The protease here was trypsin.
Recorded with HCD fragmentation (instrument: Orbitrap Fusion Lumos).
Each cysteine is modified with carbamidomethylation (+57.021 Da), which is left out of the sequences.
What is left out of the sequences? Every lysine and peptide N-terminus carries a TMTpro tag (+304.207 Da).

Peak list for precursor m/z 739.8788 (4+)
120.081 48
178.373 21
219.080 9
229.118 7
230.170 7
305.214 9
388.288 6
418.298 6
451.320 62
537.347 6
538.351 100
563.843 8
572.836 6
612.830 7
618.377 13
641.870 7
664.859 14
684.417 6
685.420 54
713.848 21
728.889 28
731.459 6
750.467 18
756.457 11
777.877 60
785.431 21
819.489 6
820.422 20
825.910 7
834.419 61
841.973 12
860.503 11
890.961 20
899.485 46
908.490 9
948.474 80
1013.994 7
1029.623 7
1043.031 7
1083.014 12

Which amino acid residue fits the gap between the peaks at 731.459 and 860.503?
Peak-to-peak difference 129.044; matches glutamate (E), residue mass 129.043.

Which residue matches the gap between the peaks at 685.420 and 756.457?
The distance between the peaks is 71.037, which fits the residue mass of alanine (A), 71.037.

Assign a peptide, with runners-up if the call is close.
LAELEQRS[+79.9663]DQLLDMSSAFSK
ID confidence: 99%
Other possibilities: none

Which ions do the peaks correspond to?
  451.320 y1
  538.351 y2
  685.420 y3
  756.457 y4
  418.298 b1
  618.377 b3
  731.459 b4
  860.503 b5
  572.836 b7 2+
  713.848 b9 2+
  777.877 b10 2+
  834.419 b11 2+
  890.961 b12 2+
  948.474 b13 2+
  1013.994 b14 2+
  664.859 b9-H3PO4 2+
  728.889 b10-H3PO4 2+
  785.431 b11-H3PO4 2+
  825.910 b11-NH3 2+
  841.973 b12-H3PO4 2+
  899.485 b13-H3PO4 2+
  219.080 internal MS
  229.118 internal LD
  120.081 immonium F
  305.214 cleaved tag

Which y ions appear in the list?
y1, y2, y3 and y4.

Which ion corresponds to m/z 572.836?
The peak at m/z 572.836 is b7 2+: the first 7 residues (LAELEQR), charge 2+.

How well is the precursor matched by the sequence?
Using the theoretical m/z of 739.8800, one obtains an error of -1.7 ppm.

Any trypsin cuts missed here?
1 left uncut: after R7.